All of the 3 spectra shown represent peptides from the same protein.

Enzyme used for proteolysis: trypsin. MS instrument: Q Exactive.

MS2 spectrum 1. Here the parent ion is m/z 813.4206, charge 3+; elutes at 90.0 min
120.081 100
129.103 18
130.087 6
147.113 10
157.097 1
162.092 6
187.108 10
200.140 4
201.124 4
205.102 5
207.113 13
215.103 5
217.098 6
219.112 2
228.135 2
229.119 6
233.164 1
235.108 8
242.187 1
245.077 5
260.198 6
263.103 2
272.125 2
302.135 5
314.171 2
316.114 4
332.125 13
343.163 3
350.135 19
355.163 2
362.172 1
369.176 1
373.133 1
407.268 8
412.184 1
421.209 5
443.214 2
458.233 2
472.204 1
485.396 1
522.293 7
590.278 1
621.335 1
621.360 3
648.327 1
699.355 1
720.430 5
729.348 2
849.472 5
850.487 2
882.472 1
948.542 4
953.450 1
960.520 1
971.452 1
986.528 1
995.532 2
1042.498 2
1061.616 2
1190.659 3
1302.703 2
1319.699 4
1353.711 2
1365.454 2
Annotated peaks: 147.113 [y1 +K]; 260.198 [y2 +L]; 407.268 [y3 +F]; 522.293 [y4 +D]; 621.360 [y5 +V]; 720.430 [y6 +V]; 849.472 [y7 +E]; 948.542 [y8 +V]; 1061.616 [y9 +L]; 1190.659 [y10 +E]; 1319.699 [y11 +E]; 995.532 [y18++]; 235.108 [b2 +FS]; 350.135 [b3 +D]; 129.103 [y1-H2O]; 130.087 [y1-NH3]; 242.187 [y2-H2O]; 1302.703 [y11-NH3]; 986.528 [y18-H2O++]; 217.098 [b2-H2O]; 332.125 [b3-H2O]; 207.113 [a2]; 157.097 [int. GV]; 187.108 [int. DV-CO]; 200.140 [int. AK]; 201.124 [int. VE-CO]; 215.103 [int. DV]; 228.135 [int. VAG]; 229.119 [int. VE]; 245.077 [int. DE]; 263.103 [int. DF]; 272.125 [int. GVD]; 302.135 [int. SDV]; 314.171 [int. VVD]; 316.114 [int. DEA]; 343.163 [int. DVAG]; 362.172 [int. VDF]; 443.214 [int. EVVD]; 120.081 [Imm-F]
Candidates:
1. FSDVAGVDEAKEELVEVVDFLK	99%

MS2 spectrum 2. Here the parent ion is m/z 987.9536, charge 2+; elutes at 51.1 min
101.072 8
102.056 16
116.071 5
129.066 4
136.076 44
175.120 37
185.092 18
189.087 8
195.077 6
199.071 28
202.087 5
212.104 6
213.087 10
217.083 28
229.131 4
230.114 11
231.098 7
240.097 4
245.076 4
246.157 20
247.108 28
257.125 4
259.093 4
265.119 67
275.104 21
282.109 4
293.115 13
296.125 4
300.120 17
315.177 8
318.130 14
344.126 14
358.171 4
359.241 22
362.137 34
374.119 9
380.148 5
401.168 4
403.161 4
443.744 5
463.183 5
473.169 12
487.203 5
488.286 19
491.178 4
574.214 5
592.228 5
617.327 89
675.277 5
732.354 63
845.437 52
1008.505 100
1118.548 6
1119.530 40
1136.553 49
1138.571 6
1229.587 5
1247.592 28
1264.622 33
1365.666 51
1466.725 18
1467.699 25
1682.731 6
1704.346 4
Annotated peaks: 175.120 [y1 +R]; 246.157 [y2 +A]; 359.241 [y3 +I]; 488.286 [y4 +E]; 617.327 [y5 +E]; 732.354 [y6 +D]; 845.437 [y7 +I]; 1008.505 [y8 +Y]; 1136.553 [y9 +Q]; 1264.622 [y10 +Q]; 1365.666 [y11 +T]; 1466.725 [y12 +T]; 293.115 [b2 +EY]; 380.148 [b3 +S]; 229.131 [y2-NH3]; 1118.548 [y9-H2O]; 1119.530 [y9-NH3]; 1247.592 [y10-NH3]; 275.104 [b2-H2O]; 362.137 [b3-H2O]; 491.178 [b4-H2O]; 592.228 [b5-H2O]; 102.056 [a1]; 265.119 [a2]; 189.087 [int. SE-CO]; 199.071 [int. SE-H2O]; 212.104 [int. TQ-H2O]; 213.087 [int. ET-H2O]; 217.083 [int. SE]; 230.114 [int. TQ]; 231.098 [int. ET]; 245.076 [int. DE]; 257.125 [int. QQ]; 259.093 [int. EE]; 300.120 [int. SET-H2O]; 318.130 [int. SET]; 358.171 [int. TQQ]; 374.119 [int. DEE]; 487.203 [int. IDEE]; 101.072 [Imm-Q]; 136.076 [Imm-Y]
Candidates:
1. EYSETTQQYIDEEIAR	99%

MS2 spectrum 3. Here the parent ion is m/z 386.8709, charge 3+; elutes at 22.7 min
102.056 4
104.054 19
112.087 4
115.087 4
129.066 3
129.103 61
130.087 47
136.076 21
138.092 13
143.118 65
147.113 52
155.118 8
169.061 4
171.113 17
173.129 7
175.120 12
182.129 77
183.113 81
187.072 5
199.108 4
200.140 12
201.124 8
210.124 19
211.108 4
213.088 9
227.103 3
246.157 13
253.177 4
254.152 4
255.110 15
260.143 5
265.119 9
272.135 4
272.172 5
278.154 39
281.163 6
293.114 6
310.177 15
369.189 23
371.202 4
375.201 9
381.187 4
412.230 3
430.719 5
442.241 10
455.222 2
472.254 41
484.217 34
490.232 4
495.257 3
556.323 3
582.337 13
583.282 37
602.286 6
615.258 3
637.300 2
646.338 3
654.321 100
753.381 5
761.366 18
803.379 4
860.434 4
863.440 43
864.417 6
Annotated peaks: 147.113 [y1 +K]; 278.154 [y2 +M]; 490.232 [y4 +PD]; 646.338 [y5 +R]; 761.366 [y6 +D]; 381.187 [y6++]; 860.434 [y7 +V]; 430.719 [y7++]; 129.103 [y1-H2O]; 130.087 [y1-NH3]; 260.143 [y2-H2O]; 210.124 [b2-H2O]; 211.108 [b2-NH3]; 281.163 [b3-H2O]; 495.257 [b5-H2O]; 375.201 [b7-NH3++]; 863.440 [b8-H2O]; 864.417 [b8-NH3]; 200.140 [a2]; 369.189 [int. DRP]; 371.202 [int. VDR]; 442.241 [int. AVDR]; 484.217 [int. DRPD]; 104.054 [Imm-M]; 112.087 [Imm-R-NH3]
Candidates:
1. QVAVDRPDMK	99%

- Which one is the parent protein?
  ATP-dependent zinc metalloprotease FtsH (ftsH, A0AA87TEG4, Treponema medium).

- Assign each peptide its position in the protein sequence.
  FSDVAGVDEAKEELVEVVDFLK (209-230), QVAVDRPDMK (373-382), EYSETTQQYIDEEIAR (591-606).

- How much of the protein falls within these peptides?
  Of the 692 residues in the protein, the peptides cover 48, or 7%.